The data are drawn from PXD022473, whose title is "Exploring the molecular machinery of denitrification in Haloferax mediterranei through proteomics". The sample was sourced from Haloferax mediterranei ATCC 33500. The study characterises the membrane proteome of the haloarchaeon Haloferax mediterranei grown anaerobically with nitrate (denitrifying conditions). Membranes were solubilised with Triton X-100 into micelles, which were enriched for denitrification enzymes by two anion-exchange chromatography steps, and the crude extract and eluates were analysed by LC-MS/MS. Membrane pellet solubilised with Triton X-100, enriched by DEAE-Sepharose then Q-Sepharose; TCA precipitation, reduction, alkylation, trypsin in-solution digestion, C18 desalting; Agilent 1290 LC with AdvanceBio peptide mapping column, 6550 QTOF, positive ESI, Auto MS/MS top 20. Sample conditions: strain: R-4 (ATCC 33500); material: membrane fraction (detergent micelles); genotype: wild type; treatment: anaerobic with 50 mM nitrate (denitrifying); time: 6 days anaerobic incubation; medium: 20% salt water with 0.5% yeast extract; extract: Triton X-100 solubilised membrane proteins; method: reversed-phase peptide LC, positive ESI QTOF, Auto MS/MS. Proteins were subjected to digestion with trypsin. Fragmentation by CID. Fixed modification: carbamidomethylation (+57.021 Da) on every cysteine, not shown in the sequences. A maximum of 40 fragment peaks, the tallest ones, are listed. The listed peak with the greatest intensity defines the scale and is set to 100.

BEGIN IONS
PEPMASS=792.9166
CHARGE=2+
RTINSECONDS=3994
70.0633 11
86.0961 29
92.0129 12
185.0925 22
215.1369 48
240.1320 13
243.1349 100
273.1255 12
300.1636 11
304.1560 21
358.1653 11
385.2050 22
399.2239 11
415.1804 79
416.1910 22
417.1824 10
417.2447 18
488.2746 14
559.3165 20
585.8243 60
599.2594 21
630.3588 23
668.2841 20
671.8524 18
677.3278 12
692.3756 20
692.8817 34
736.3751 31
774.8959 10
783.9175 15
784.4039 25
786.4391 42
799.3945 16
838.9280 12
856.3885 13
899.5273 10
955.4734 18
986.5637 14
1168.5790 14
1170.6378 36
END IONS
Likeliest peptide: IEGDPSSLGVAAALER, 0.99
Molecular formula: C67H113N19O25
Calculated monoisotopic mass: 1583.8155 Da
Precursor error: +2.0 ppm
Share of listed intensity explained: 80%
Order taken from the database: G3-D4, P5-S6, E15-R16
Marked peaks:
70.0633 → immonium P
86.0961 → immonium L/I
185.0925 → internal-PS
215.1369 → a2
243.1349 → b2
304.1560 → y2
385.2050 → internal-PSSL
415.1804 → b4
417.2447 → y3
488.2746 → y4
559.3165 → y5
585.8243 → y12²⁺
599.2594 → b6
630.3588 → y6
668.2841 → b7-H2O
671.8524 → y14²⁺
736.3751 → y15²⁺
783.9175 → prec-H2O²⁺
784.4039 → prec-NH3²⁺
786.4391 → y8
799.3945 → b8
856.3885 → b9
899.5273 → y9
955.4734 → b10
986.5637 → y10
1168.5790 → b13
1170.6378 → y12